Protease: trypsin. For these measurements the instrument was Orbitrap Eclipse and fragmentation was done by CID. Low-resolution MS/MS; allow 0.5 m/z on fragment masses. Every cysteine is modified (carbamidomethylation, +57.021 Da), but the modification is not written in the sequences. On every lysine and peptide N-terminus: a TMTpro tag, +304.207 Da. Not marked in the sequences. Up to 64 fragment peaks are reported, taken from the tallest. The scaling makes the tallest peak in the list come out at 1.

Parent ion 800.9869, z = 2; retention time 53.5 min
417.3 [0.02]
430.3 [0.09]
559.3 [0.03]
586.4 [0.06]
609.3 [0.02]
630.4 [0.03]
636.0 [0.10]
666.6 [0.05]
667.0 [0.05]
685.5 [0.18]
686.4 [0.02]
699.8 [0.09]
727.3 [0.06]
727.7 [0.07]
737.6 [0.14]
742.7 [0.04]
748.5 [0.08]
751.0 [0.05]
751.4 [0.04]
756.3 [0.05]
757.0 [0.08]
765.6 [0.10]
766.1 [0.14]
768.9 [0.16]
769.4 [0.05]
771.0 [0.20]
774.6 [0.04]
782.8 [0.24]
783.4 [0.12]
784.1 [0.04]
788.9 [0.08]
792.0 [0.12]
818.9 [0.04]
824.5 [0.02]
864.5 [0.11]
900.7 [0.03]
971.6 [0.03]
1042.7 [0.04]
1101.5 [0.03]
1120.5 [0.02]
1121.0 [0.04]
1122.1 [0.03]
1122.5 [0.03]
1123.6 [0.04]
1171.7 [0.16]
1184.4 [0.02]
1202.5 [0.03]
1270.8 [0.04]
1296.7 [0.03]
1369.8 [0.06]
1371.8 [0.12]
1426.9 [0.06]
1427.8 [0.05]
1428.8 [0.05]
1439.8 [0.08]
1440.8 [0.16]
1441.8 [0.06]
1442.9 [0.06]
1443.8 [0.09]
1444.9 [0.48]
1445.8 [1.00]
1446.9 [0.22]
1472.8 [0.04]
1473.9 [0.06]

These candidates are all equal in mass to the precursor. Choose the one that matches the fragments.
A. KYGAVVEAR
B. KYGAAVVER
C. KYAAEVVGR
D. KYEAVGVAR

The peptide is KYAAEVVGR (C). The matched b and y ions number 4 for A, 4 for B, 15 for C and 4 for D.

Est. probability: 99%
Annotated peaks:
* 685.5 = b7 2+
* 1171.7 = b5
* 737.6 = b1
* 792.0 = prec-H2O 2+
* 864.5 = y8
* 636.0 = b6 2+
* 430.3 = y4
* 1426.9 = b8
* 1369.8 = b7
* 1427.8 = b8 isotope
* 1270.8 = b6
* 1042.7 = b4
* 971.6 = b3
* 630.4 = y6
* 900.7 = b2
* 559.3 = y5